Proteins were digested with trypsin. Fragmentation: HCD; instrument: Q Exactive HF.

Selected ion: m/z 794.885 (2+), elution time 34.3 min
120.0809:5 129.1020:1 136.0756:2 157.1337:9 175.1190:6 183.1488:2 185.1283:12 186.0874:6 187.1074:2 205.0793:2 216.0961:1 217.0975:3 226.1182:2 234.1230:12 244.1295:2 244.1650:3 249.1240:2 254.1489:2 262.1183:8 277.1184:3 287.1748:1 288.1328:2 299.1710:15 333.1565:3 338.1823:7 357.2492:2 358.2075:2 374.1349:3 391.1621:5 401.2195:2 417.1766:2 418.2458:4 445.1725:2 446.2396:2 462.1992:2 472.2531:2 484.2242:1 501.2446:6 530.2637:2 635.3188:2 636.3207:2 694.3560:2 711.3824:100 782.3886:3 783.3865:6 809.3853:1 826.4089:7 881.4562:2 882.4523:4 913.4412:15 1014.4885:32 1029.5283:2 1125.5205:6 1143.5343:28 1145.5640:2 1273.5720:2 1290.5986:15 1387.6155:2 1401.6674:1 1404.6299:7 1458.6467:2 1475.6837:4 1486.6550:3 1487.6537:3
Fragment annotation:
- 175.1190: y1 +R
- 338.1823: y2 +Y
- 501.2446: y3 +Y
- 711.3824: y5 +PI
- 826.4089: y6 +D
- 913.4412: y7 +S
- 1014.4885: y8 +T
- 1143.5343: y9 +E
- 1290.5986: y10 +F
- 1404.6299: y11 +N
- 1475.6837: y12 +A
- 185.1283: b2 +IA
- 299.1710: b3 +N
- 446.2396: b4 +F
- 694.3560: y5-NH3
- 809.3853: y6-NH3
- 1125.5205: y9-H2O
- 1273.5720: y10-NH3
- 1387.6155: y11-NH3
- 1458.6467: y12-NH3
- 157.1337: a2
- 418.2458: a4
- 186.0874: int(AN)
- 234.1230: int(NF-CO)
- 249.1240: int(FE-CO)
- 262.1183: int(NF)
- 277.1184: int(FE)
- 333.1565: int(ANF)
- 391.1621: int(NFE)
- 462.1992: int(ANFE)
- 120.0809: imm F
- 136.0756: imm Y
Assignment: IANFETSDPIYYR
Estimated confidence: very high, 99%
PTMs: none | Monoisotopic mass: 1587.7569 Da | Matched intensity: 83% | Bonds covered: 11 of 12 | Measured neutral mass: 1587.755 Da